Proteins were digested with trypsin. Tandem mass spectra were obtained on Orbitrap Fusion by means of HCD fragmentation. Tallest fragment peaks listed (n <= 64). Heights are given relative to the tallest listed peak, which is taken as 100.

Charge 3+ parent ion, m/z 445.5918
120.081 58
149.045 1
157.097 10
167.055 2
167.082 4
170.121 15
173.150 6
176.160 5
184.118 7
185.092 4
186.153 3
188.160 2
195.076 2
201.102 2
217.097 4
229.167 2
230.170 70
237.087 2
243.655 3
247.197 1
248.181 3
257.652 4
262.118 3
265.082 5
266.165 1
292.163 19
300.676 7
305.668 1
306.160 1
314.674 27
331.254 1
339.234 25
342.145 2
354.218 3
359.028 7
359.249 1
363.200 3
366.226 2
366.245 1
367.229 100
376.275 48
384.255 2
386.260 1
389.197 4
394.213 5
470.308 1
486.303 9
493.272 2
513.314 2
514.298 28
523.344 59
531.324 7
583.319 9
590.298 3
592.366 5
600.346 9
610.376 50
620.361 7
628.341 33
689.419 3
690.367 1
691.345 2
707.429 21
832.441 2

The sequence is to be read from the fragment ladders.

The precursor at m/z 445.5918, charge 3+, has a neutral mass of 1333.754 Da.

The y-ion series, read from the C-terminus, with a start of 19.018 (water plus a proton):
y1 376.275: +357.257 = K(+229.16)
y2 523.344: +147.069 = F
y3 610.376: +87.032 = S
y4 707.429: +97.053 = P
Remaining mass between the last y ion and MH+: 627.33 = a stretch of undetermined residues

With a proton (1.007) as the starting point, the b ladder from the N-terminus reads:
b1 367.229: +366.222 = H with the terminal +229.16
b2 514.298: +147.069 = F
b3 628.341: +114.043 = N

The sequence assigned to this spectrum is (tmt)-HFNPSFK(tmt), and its computed mass is 1333.755 Da.

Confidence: very strong, 99%
Peak labels:
ion	m/z
imm F	120.081
internal PS-CO	157.097
internal PS-H2O	167.082
b1²⁺	184.118
internal PS	185.092
cleaved tag	230.170
b2²⁺	257.652
internal FN	262.118
b3-H2O²⁺	305.668
b3-NH3²⁺	306.160
b3²⁺	314.674
a1	339.234
y4²⁺	354.218
y1-NH3	359.249
b4²⁺	363.200
b1	367.229
y1	376.275
a2	486.303
b2	514.298
y2	523.344
y3-H2O	592.366
a3	600.346
y3	610.376
b3	628.341
y4-H2O	689.419
y4	707.429